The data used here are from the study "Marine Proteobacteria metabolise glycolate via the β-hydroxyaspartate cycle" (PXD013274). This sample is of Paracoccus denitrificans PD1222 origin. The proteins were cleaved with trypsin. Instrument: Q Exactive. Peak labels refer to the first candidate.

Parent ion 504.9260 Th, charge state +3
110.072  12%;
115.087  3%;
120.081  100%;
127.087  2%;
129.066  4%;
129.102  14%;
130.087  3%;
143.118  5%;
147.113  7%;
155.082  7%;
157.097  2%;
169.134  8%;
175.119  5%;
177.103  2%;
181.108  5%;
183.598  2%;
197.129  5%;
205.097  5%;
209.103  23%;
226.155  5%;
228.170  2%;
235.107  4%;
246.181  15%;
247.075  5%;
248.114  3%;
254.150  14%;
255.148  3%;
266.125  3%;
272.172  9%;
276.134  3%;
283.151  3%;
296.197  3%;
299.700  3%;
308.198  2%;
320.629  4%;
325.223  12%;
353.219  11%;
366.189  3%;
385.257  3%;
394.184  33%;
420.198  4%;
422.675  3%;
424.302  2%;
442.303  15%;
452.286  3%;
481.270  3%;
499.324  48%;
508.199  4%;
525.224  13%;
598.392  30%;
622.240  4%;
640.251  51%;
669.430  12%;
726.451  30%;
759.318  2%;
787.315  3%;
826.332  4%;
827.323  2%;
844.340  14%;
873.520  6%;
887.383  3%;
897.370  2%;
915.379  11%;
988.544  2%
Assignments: 147.113 = y1; 246.181 = y2; 442.303 = y4; 499.324 = y5; 598.392 = y6; 299.700 = y6^2; 669.430 = y7; 726.451 = y8; 873.520 = y9; 988.544 = y10; 209.103 = b2; 266.125 = b3; 394.184 = b4; 525.224 = b5; 640.251 = b6; 320.629 = b6^2; 787.315 = b7; 844.340 = b8; 422.675 = b8^2; 915.379 = b9; 129.102 = y1-18; 130.087 = y1-17; 228.170 = y2-18; 248.114 = b3-18; 508.199 = b5-17; 622.240 = b6-18; 826.332 = b8-18; 827.323 = b8-17; 897.370 = b9-18; 181.108 = a2; 366.189 = a4; 887.383 = a9; 127.087 = int. GP-28; 129.066 = int. AG; 155.082 = int. GP; 157.097 = int. VG; 169.134 = int. PV-28; 177.103 = int. FG-28; 197.129 = int. PV; 205.097 = int. FG; 247.075 = int. MD; 254.150 = int. VGP; 276.134 = int. FGA; 296.197 = int. PVV; 353.219 = int. VGPV; 110.072 = Imm-H; 120.081 = Imm-F
Proposed sequence: HAGQMDFGAVGPVVK
Certainty: 99%
Modified residues: none; Formula: C67H105N19O19S; Theoretical neutral mass: 1511.7555 Da; Mass error: +0.5 ppm; Share of listed intensity explained: 89%; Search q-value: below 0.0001; Protein's organism: Paracoccus denitrificans; Precursor neutral mass: 1511.756 Da; Residues whose order the peaks leave open: H1-A2, P12-V13